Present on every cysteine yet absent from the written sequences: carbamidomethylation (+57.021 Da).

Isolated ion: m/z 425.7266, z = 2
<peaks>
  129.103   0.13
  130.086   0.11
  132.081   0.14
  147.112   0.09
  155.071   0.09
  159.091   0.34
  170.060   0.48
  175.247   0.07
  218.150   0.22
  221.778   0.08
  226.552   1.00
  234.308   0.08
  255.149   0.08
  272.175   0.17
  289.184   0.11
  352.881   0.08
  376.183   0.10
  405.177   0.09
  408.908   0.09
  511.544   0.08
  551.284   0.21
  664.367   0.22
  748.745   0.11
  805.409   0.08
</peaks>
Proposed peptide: WIDFAAK [90%]
PTMs: none
Elemental formula: C42H59N9O10
Theoretical neutral mass: 849.4385 Da
Precursor mass error: +0.2 ppm
Intensity explained: 40%
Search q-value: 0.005
From protein: Carboxypeptidase regulatory-like domain-containing protein (CBS1_04235, A0ABX5QRC4)
Protein positions: 729-735
Protein's organism: Fervidobacterium changbaicum
Precursor neutral mass: 849.439 Da
Residues the ladder does not order: D3-F4
Ion assignments:
129.10	y1-H2O
130.09	y1-NH3
147.11	y1
159.09	Imm-W
218.15	y2
272.18	a2
289.18	y3
405.18	int. DFAA
551.28	y5
664.37	y6

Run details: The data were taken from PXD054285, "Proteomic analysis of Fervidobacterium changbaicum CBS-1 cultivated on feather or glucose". Species of origin: Fervidobacterium changbaicum. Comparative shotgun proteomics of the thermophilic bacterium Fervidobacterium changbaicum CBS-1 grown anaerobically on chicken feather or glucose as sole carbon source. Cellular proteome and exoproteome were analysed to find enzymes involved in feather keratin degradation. Sample conditions: strain: CBS-1; genome: CP026721. The peptides result from digestion with trypsin. These spectra were measured on Orbitrap Exploris 480.